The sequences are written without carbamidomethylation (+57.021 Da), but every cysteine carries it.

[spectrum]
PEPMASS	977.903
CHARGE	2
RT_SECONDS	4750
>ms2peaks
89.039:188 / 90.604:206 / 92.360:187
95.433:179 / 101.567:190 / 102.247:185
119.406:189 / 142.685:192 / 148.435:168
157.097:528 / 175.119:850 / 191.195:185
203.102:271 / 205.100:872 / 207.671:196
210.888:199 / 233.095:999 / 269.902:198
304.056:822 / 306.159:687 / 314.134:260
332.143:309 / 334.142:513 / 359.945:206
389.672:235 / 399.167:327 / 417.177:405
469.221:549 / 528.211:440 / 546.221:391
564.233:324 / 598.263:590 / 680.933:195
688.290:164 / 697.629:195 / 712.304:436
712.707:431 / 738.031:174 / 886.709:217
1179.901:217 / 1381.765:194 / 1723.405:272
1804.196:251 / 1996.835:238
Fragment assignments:
- 175.119: y1
- 306.159: y2
- 469.221: y3
- 598.263: y4
- 712.304: y5
- 233.095: b2
- 334.142: b3
- 564.233: b5
- 417.177: b4-H2O
- 546.221: b5-H2O
- 205.100: a2
- 203.102: int. TT
- 314.134: int. TTE-H2O
- 332.143: int. TTE
Matches:
1. TMTTEYQEQMNEYMR - 0.99
Modifications: none; Elemental formula: C80H123N21O30S3; Bond coverage: 8 of 14; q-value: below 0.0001; Protein: Cytochrome c oxidase subunit 4 (CNAG_01991, J9W241); Protein positions: 131-145; Organism: Cryptococcus neoformans; Order taken from the database: T1-M2, T4-E5, Y6-M10

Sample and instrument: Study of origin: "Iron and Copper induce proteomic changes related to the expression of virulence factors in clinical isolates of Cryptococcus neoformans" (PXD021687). Sample from Cryptococcus neoformans VNI. Experimental condition: strain: clinical isolate 2807 (VNI); material: cytoplasmic protein extract of yeast cells; medium: minimal medium. Enzymatic digestion was performed using trypsin. The mass spectrometer was Q Exactive HF.